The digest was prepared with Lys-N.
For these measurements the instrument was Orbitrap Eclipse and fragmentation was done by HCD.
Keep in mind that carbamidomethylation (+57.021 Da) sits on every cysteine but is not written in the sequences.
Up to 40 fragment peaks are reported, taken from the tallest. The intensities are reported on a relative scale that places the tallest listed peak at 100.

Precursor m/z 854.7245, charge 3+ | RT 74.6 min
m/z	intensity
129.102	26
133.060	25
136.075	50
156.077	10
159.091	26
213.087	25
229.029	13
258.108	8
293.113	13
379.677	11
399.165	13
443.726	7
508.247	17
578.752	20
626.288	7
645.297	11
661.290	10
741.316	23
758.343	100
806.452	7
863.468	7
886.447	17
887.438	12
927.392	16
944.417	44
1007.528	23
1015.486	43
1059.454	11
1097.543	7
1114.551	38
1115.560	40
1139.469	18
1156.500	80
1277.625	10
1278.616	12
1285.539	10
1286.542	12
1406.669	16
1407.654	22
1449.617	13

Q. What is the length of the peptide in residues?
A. Residues: 21.

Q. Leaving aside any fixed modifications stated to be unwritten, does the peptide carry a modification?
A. No, none to report.

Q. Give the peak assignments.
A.
133.060	y1
661.290	y6
758.343	y7
379.677	y7++
944.417	y8
1059.454	y9
1156.500	y10
578.752	y10++
1285.539	y11
645.297	b5
886.447	b7
443.726	b7++
1015.486	b8
508.247	b8++
1114.551	b9
1277.625	b10
1406.669	b11
741.316	y7-NH3
927.392	y8-NH3
1139.469	y10-NH3
1097.543	b9-NH3
213.087	int. PD
258.108	int. QE
293.113	int. YE
399.165	int. PDW
626.288	int. PGRDEA
136.075	immonium Y
159.091	immonium W
1115.560	b9 iso1
1286.542	y11 iso1

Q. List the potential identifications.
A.
  KLNECLQEVYEPDWPGRDEAN	0.99

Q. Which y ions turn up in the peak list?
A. y1, y6, y7, y8, y9, y10 and y11.

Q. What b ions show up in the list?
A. b5, b7, b8, b9, b10 and b11.